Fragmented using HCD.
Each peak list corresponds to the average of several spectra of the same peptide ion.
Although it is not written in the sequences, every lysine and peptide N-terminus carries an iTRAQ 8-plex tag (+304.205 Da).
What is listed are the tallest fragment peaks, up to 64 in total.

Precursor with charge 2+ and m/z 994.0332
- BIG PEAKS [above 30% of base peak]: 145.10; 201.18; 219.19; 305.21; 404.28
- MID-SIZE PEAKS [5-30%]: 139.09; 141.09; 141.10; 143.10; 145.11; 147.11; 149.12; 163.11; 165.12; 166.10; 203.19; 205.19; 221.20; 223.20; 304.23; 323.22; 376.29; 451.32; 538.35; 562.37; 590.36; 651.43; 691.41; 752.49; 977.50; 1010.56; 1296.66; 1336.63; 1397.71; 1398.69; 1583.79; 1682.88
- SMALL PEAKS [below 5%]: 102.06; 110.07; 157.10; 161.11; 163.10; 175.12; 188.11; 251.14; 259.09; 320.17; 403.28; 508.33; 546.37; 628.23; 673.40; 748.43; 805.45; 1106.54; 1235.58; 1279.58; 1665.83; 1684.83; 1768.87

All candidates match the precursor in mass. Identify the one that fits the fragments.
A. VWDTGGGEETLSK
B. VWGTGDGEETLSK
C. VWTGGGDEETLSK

The peptide is VWTGGGDEETLSK (C). Matched b and y ions: 13 for A, 15 for B and 17 for C.

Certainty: very high
Assigned peaks:
imm E	102.06
internal-EE	259.09
intact tag	305.21
a1	376.29
b1	404.28
y1	451.32
y2	538.35
a2	562.37
b2	590.36
y3	651.43
b3-H2O	673.40
b3	691.41
b4	748.43
y4	752.49
b5	805.45
b7	977.50
y6	1010.56
b8	1106.54
b9	1235.58
y10	1296.66
b10	1336.63
y11	1397.71
y11 13C	1398.69
y12	1583.79